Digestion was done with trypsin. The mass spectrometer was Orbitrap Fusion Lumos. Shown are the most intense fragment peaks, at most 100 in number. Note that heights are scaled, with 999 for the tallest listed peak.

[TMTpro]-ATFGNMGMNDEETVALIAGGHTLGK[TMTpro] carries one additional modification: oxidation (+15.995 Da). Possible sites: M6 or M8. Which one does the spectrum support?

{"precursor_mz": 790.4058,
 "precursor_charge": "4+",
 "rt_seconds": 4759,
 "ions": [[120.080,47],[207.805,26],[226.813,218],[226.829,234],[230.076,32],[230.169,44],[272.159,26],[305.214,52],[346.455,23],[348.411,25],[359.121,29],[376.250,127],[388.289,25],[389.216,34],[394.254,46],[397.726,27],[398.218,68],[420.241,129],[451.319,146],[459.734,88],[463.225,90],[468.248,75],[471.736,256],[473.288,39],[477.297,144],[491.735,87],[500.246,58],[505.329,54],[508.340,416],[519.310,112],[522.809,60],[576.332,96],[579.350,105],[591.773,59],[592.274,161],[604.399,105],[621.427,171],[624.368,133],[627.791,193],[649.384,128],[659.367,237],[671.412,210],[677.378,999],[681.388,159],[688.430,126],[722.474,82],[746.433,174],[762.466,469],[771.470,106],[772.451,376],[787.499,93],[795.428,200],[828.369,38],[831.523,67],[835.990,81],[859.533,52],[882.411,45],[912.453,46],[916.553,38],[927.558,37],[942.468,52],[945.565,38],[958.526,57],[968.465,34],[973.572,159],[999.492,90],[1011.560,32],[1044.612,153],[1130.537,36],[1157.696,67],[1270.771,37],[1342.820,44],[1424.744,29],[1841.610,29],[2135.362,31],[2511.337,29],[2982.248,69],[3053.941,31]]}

Looking at b6 at 942.468 and b7 at 999.492, the match is with M6, not with M8. Site: M6. Peptide: [TMTpro]-ATFGNM[Oxidation]GMNDEETVALIAGGHTLGK[TMTpro].

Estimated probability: 99%
Annotated peaks: 762.47 y13-H2O^2+, 508.34 y2, 671.41 y11^2+, 795.43 b5, 621.43 y3, 681.39 b4, 973.57 y7, 1044.61 y8, 451.32 y1, 477.30 b2, 624.37 b3, 376.25 b1, 771.47 y13^2+, 579.35 y9^2+, 604.40 y3-NH3, 999.49 b7, 722.47 y4, 835.99 y14^2+, 1157.70 y9, 522.81 y8^2+, 942.47 b6, 859.53 y5, 305.21 intact tag, 120.08 F immonium, 916.55 y6, 1270.77 y10, 1130.54 b8, 359.12 internal-NDE, 272.16 internal-TVA